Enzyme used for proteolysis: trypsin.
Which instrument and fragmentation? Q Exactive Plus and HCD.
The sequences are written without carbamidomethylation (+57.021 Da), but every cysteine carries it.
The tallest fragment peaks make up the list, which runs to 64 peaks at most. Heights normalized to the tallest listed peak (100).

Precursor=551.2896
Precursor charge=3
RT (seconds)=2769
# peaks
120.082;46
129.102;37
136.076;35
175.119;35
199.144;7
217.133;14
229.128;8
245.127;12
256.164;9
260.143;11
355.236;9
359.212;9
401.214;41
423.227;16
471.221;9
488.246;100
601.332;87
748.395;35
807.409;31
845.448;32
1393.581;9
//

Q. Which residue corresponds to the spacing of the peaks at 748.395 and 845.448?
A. That is a gap of 97.053, so it matches proline (P) (residue mass 97.053).

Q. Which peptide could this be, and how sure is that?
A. MKVVAYDPFLSPER (prob. 98%)

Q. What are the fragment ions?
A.
120.08: F immonium
136.08: Y immonium
175.12: y1
199.14: int(VV)
217.13: int(PF-CO)
245.13: int(PF)
260.14: b2
359.21: b3
401.21: y3
423.23: y7²⁺
471.22: y4-NH3
488.25: y4
601.33: y5
748.40: y6
807.41: b7
845.45: y7

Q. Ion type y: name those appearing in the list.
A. y1, y3, y4, y5, y6 and y7.

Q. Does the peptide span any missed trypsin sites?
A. 1 missed: after K2.